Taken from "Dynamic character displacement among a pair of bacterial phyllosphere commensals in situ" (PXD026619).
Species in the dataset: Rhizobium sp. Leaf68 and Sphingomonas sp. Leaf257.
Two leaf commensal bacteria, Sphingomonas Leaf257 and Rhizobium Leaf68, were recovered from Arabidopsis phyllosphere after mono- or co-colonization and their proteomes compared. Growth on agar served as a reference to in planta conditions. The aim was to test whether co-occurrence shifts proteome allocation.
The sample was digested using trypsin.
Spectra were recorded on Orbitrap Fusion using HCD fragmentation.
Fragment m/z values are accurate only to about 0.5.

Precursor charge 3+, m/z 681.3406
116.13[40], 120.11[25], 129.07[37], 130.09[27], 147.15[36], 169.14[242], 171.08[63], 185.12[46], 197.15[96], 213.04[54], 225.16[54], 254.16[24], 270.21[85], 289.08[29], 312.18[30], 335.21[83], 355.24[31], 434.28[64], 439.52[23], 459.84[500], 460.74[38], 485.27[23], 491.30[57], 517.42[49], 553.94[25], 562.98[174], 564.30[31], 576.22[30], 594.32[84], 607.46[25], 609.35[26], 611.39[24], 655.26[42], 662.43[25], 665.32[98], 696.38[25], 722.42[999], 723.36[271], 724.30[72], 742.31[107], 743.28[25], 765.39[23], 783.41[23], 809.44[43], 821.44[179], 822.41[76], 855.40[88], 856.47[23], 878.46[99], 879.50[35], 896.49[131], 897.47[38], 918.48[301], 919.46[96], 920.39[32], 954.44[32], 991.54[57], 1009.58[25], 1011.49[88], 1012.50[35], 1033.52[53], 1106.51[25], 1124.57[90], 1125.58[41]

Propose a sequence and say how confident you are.
IGVISHDSSIDPVGAC[+57.0215]VGMK [0.99]

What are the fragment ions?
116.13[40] ?, 120.11[25] ?, 129.07[37] ?, 130.09[27] ?, 147.15[36] y1, 169.14[242] ?, 171.08[63] b2, 185.12[46] ?, 197.15[96] ?, 213.04[54] ?, 225.16[54] ?, 254.16[24] ?, 270.21[85] b3, 289.08[29] ?, 312.18[30] ?, 335.21[83] y3, 355.24[31] ?, 434.28[64] y4, 439.52[23] ?, 459.84[500] y9^2+, 460.74[38] ?, 485.27[23] ?, 491.30[57] ?, 517.42[49] y10^2+, 553.94[25] ?, 562.98[174] b11^2+, 564.30[31] ?, 576.22[30] ?, 594.32[84] y5, 607.46[25] b6, 609.35[26] ?, 611.39[24] b12^2+, 655.26[42] ?, 662.43[25] ?, 665.32[98] y6, 696.38[25] ?, 722.42[999] b7 or y7, 723.36[271] ?, 724.30[72] ?, 742.31[107] ?, 743.28[25] ?, 765.39[23] ?, 783.41[23] ?, 809.44[43] b8, 821.44[179] y8, 822.41[76] y8 isotope, 855.40[88] ?, 856.47[23] ?, 878.46[99] ?, 879.50[35] ?, 896.49[131] b9, 897.47[38] b9 isotope, 918.48[301] y9, 919.46[96] y9 isotope, 920.39[32] ?, 954.44[32] ?, 991.54[57] b10-H2O, 1009.58[25] b10, 1011.49[88] ?, 1012.50[35] ?, 1033.52[53] y10, 1106.51[25] ?, 1124.57[90] b11, 1125.58[41] b11 isotope

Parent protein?
Transcription termination/antitermination protein NusA (nusA, A0A7Y7URZ5, Sphingomonas sanguinis), residues 242 to 261; it is shared, with other genes numbering 1.

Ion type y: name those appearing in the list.
y1, y3, y4, y5, y6, y8, y9 and y10.

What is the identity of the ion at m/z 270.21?
That's b3 at m/z 270.21, in other words the first 3 residues (IGV), charge 1+.